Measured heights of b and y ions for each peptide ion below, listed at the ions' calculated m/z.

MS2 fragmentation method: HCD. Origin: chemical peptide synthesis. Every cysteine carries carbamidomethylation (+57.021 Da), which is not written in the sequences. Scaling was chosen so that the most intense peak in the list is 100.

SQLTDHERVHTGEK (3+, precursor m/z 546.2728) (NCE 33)
147.113 6 y1
216.098 45 b2
329.182 3 b3
333.177 6 y3
434.225 10 y4
478.251 2 y8(2+)
546.781 26 y9(2+)
571.283 4 y5
602.297 1 b10(2+)
604.294 10 y10(2+)
654.818 47 y11(2+)
670.352 2 y6
681.331 2 b12(2+)
711.360 100 y12(2+)
745.853 2 b13(2+)
775.390 2 y13(2+)
826.453 3 y7
955.496 2 y8

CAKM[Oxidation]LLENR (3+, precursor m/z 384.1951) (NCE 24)
175.119 10 y1
232.075 4 b2
254.106 6 b4(2+)
266.148 3 y4(2+)
289.162 26 y2
310.648 8 b5(2+)
360.170 8 b3
418.204 100 y3
460.255 5 y7(2+)
495.774 2 y8(2+)
507.205 13 b4
531.289 31 y4
620.289 40 b5
644.373 8 y5
791.408 1 y6

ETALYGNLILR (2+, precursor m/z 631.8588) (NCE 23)
175.119 5 y1
231.098 8 b2
288.203 13 y2
302.135 23 b3
401.287 9 y3
415.219 20 b4
424.753 4 y7(2+)
481.295 5 y8(2+)
514.371 4 y4
516.814 6 y9(2+)
567.338 2 y10(2+)
578.282 11 b5
628.414 9 y5
635.304 1 b6
685.436 100 y6
848.499 99 y7
862.430 3 b8
961.583 23 y8
975.515 2 b9
1032.620 18 y9
1088.599 1 b10

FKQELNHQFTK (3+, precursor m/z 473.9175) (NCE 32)
147.113 93 y1
248.160 83 y2
276.171 80 b2
330.677 50 y5(2+)
387.698 23 y6(2+)
395.229 60 y3
404.229 33 b3
444.240 20 y7(2+)
449.233 20 b7(2+)
508.762 27 y8(2+)
513.262 37 b8(2+)
523.287 70 y4
533.272 23 b4
572.791 90 y9(2+)
586.796 10 b9(2+)
636.838 100 y10(2+)
660.346 70 y5
760.399 13 b6
774.389 60 y6
887.473 47 y7
1016.516 30 y8
1025.516 7 b8
1144.575 13 y9

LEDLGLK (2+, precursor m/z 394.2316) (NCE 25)
147.113 9 y1
243.134 34 b2
260.197 4 y2
317.218 14 y3
358.161 8 b3
430.302 24 y4
528.266 3 b5
545.329 100 y5
674.372 89 y6

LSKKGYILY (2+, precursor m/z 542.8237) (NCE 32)
182.081 49 y1
201.123 8 b2
295.165 38 y2
329.218 3 b3
339.203 1 b6(2+)
395.745 13 b7(2+)
452.287 16 b8(2+)
457.313 6 b4
486.282 7 y8(2+)
514.335 3 b5
677.398 38 b6
756.429 6 y6
790.482 100 b7
884.524 10 y7
903.566 18 b8
971.556 13 y8

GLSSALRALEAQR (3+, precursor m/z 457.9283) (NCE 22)
171.113 8 b2
258.145 2 b3
374.215 1 y3
478.785 5 y8(2+)
503.257 3 y4
514.304 8 y9(2+)
557.820 15 y10(2+)
601.336 100 y11(2+)

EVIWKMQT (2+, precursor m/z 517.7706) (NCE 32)
120.066 33 y1
229.118 50 b2
248.124 8 y2
342.202 5 b3
379.165 15 y3
403.715 12 y6(2+)
507.260 65 y4
693.339 100 y5
787.417 5 b6
806.423 35 y6

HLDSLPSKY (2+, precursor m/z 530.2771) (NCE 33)
182.081 9 y1
251.150 73 b2
310.176 35 y2
332.177 2 b6(2+)
366.177 23 b3
397.208 11 y3
439.740 3 b8(2+)
453.209 35 b4
494.261 59 y4
566.293 100 b5
607.345 4 y5
663.346 9 b6
694.377 6 y6
750.378 32 b7
809.404 27 y7
878.473 3 b8
922.488 16 y8

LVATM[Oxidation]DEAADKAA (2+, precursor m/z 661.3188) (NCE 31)
161.092 10 y2
213.160 100 b2
284.197 23 b3
289.187 19 y3
404.214 16 y4
469.200 12 y9(2+)
475.251 14 y5
519.724 18 y10(2+)
555.243 18 y11(2+)
616.795 8 b12(2+)
675.331 10 y7
790.358 24 y8
937.393 22 y9
1033.451 10 b10
1038.441 38 y10
1109.478 100 y11

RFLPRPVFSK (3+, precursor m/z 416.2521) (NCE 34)
147.113 74 y1
234.145 34 y2
289.171 5 y5(2+)
304.177 18 b2
335.711 40 b5(2+)
381.213 20 y3
384.237 20 b6(2+)
417.261 54 b3
433.772 100 b7(2+)
472.290 5 y8(2+)
480.282 5 y4
507.306 74 b8(2+)
514.314 5 b4
550.822 57 b9(2+)
577.334 17 y5
670.415 3 b5
830.488 14 y7
866.536 6 b7
1013.604 9 b8
1090.641 3 y9

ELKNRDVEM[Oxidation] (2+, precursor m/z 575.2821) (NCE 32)
166.053 100 y1
243.134 6 b2
295.096 9 y2
428.238 10 b7(2+)
454.219 42 y7(2+)
492.759 20 b8(2+)
510.761 11 y8(2+)
665.292 8 y5
756.400 25 b6
779.335 47 y6
855.468 31 b7
907.430 46 y7
984.511 34 b8